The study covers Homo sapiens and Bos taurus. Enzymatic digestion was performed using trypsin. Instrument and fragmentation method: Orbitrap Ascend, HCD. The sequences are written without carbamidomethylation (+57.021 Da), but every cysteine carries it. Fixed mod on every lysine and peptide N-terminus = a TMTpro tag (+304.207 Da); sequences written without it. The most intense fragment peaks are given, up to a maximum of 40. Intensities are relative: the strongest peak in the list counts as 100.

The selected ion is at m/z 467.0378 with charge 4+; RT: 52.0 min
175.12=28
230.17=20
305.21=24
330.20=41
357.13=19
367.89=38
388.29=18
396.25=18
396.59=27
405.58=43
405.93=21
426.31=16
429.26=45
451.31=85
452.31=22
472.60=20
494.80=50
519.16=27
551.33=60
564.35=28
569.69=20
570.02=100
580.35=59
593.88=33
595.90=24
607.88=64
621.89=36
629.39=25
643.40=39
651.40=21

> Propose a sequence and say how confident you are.
RRIEELLAEK
Confidence: 0.98
Runners-up: n/a

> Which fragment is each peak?
305.21 -> tag ion, 330.20 -> b5³⁺, 367.89 -> b6³⁺, 405.58 -> b7³⁺, 429.26 -> b8³⁺, 451.31 -> y1, 494.80 -> b5²⁺, 551.33 -> b6²⁺, 580.35 -> y2, 607.88 -> b7²⁺, 643.40 -> b8²⁺, 651.40 -> y3

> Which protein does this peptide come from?
NEDD8-activating enzyme E1 catalytic subunit (UBA3, Q8TBC4, Homo sapiens), residues 12 to 21; number of other genes with the same peptide: 1.

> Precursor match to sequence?
Calculated m/z 467.0421 implies an error of -9.1 ppm.

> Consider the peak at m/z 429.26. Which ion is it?
The peak at m/z 429.26 is b8³⁺: the first 8 residues (RRIEELLA), charge 3+.

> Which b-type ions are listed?
b5, b6, b7 and b8.